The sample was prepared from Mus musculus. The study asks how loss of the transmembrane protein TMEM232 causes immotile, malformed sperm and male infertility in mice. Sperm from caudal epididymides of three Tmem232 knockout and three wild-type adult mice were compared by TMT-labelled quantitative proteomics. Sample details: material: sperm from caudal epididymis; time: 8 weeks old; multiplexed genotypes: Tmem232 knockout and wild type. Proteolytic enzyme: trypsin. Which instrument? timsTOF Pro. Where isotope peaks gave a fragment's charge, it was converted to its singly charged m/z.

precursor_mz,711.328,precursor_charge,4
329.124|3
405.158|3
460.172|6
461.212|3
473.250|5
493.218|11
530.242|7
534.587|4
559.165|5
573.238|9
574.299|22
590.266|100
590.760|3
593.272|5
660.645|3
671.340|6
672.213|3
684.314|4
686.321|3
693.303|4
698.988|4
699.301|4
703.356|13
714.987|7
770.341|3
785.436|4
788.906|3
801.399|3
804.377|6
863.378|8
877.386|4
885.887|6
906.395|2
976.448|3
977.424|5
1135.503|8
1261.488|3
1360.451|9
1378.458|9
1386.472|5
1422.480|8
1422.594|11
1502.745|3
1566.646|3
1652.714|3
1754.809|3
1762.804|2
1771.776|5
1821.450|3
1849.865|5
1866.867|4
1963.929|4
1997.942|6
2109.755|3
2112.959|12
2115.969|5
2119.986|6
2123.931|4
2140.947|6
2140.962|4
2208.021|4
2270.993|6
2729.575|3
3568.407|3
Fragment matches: 493.218 y4; 590.266 y5; 703.356 y6; 863.378 y7; 977.424 y8; 885.887 y15++; 461.212 b4; 574.299 b5; 671.340 b6; 801.399 b14++; 534.587 b14+++; 660.645 b17+++; 405.158 y3-NH3; 573.238 y5-NH3; 686.321 y6-NH3; 877.386 y15-NH3++; 329.124 int(C[Carbamidomethyl]PA); 473.250 int(C[Carbamidomethyl]AKI); 530.242 int(PAHSH); 693.303 int(PAHSHY)
Ranked matches:
  TC[Carbamidomethyl]AKIPLQC[Carbamidomethyl]PAHSHYTNC[Carbamidomethyl]LPAC[Carbamidomethyl]SR | 0.90
Molecular formula: C118H188N38O36S4; Calculated monoisotopic mass: 2841.2931 Da; Intensity explained: 51%; Bond coverage: 10 of 23; Neutral mass: 2841.283 Da; Stretches of unproven order: T1-K4, L7-C9, P10-H14, Y15-T16, A21-R24